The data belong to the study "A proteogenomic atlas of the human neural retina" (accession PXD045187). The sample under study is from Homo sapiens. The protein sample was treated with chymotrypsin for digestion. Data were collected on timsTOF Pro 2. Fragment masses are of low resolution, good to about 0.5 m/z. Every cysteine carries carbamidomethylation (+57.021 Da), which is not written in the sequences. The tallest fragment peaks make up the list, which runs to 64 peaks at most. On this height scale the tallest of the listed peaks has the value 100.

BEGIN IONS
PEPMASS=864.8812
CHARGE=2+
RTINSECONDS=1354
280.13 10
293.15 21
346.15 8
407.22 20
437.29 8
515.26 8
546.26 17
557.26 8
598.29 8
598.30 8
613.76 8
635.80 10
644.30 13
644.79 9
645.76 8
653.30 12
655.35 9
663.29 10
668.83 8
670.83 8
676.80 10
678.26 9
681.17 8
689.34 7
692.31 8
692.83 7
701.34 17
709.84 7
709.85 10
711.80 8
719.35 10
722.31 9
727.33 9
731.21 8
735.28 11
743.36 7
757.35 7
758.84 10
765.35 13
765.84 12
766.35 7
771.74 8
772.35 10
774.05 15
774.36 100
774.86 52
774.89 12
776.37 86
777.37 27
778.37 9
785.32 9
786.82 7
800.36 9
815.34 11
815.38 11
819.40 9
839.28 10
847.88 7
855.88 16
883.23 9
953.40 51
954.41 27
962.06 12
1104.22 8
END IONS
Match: SGKM[Oxidation]QDLPEESSLEY 99%
Theoretical neutral mass: 1727.7560 Da
Intensity explained: 39%
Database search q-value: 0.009
Protein: Ankyrin-2 (ANK2, Q01484)
Location: 3754-3768
Ion assignments:
774.36 b14++
776.37 b7
953.40 y8
954.41 y8 iso1
777.37 b7 iso1
293.15 y2-H2O
855.88 precursor-H2O++
663.29 b6
727.33 y6
598.30 y5
709.84 b13++